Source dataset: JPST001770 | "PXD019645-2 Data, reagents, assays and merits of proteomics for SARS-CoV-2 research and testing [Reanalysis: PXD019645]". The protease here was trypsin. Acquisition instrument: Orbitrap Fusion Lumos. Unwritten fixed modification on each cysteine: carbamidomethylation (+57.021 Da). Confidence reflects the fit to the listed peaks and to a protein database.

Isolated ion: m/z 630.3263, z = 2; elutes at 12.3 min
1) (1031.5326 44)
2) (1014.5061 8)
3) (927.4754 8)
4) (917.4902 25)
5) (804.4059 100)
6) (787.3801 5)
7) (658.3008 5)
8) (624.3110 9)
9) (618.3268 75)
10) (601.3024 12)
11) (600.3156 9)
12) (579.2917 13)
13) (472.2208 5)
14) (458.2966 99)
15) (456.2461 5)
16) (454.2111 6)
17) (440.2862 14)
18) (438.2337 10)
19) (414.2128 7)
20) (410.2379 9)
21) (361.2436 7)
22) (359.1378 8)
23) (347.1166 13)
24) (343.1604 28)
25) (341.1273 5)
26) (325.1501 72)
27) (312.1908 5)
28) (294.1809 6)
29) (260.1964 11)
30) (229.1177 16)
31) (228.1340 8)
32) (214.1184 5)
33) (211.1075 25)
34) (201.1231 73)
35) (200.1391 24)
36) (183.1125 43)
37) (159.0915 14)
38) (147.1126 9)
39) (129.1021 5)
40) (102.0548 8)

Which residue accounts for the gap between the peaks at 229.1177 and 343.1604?
Gap 114.0427: asparagine (N), residue mass 114.0429.

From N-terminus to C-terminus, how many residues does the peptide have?
10 amino acid residues.

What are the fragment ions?
147.1126 → y1
260.1964 → y2
361.2436 → y3
458.2966 → y4
618.3268 → y5
804.4059 → y6
917.4902 → y7
1031.5326 → y8
229.1177 → b2
343.1604 → b3
456.2461 → b4
129.1021 → y1-H2O
440.2862 → y4-H2O
600.3156 → y5-H2O
601.3024 → y5-NH3
787.3801 → y6-NH3
1014.5061 → y8-NH3
211.1075 → b2-H2O
325.1501 → b3-H2O
438.2337 → b4-H2O
624.3110 → b5-H2O
102.0548 → a1
201.1231 → a2
200.1391 → int NL-CO
214.1184 → int VN
228.1340 → int NL
294.1809 → int PTL-H2O
312.1908 → int PTL
341.1273 → int CPT-H2O
347.1166 → int WC
359.1378 → int CPT
414.2128 → int NLW
472.2208 → int CPTL
159.0915 → imm(W)

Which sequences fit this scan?
EVNLWCPTLK 0.99

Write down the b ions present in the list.
b2, b3 and b4.

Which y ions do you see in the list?
y1, y2, y3, y4, y5, y6, y7 and y8.